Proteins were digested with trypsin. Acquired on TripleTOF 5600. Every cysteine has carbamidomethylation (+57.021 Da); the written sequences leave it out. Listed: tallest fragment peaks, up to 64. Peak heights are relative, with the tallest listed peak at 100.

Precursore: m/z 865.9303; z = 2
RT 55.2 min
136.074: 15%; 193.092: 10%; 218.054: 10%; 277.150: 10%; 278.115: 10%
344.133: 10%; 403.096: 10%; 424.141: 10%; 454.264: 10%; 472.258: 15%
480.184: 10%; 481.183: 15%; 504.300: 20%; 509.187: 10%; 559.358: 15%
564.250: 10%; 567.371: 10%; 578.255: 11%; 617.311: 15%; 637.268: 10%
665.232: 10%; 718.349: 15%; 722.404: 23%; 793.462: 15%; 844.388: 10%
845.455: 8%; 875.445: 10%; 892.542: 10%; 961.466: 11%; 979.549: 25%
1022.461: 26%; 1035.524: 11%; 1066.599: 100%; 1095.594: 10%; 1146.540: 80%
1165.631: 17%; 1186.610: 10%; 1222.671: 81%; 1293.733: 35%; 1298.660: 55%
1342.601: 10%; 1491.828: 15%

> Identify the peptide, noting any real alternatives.
#1 GYGCAGVSSVAYGLLTR, 99%

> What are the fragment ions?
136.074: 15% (imm. Y); 193.092: 10% (?); 218.054: 10% (?); 277.150: 10% (?); 278.115: 10% (b3)
344.133: 10% (?); 403.096: 10% (?); 424.141: 10% (?); 454.264: 10% (?); 472.258: 15% (?)
480.184: 10% (?); 481.183: 15% (?); 504.300: 20% (?); 509.187: 10% (b5); 559.358: 15% (y5)
564.250: 10% (?); 567.371: 10% (?); 578.255: 11% (?); 617.311: 15% (?); 637.268: 10% (?)
665.232: 10% (?); 718.349: 15% (?); 722.404: 23% (?); 793.462: 15% (y7); 844.388: 10% (?)
845.455: 8% (?); 875.445: 10% (?); 892.542: 10% (y8); 961.466: 11% (?); 979.549: 25% (y9)
1022.461: 26% (?); 1035.524: 11% (?); 1066.599: 100% (y10); 1095.594: 10% (?); 1146.540: 80% (?)
1165.631: 17% (?); 1186.610: 10% (?); 1222.671: 81% (y12); 1293.733: 35% (y13); 1298.660: 55% (?)
1342.601: 10% (b14); 1491.828: 15% (?)

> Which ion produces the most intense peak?
m/z 1066.599 is identified as y10, representing the last 10 residues (SSVAYGLLTR), charge 1+.

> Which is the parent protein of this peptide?
Glutaryl-CoA dehydrogenase, mitochondrial (Gcdh, Q60759), residues 112 to 128.

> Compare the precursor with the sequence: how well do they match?
The error is +0.2 ppm relative to the theoretical m/z of 865.9302.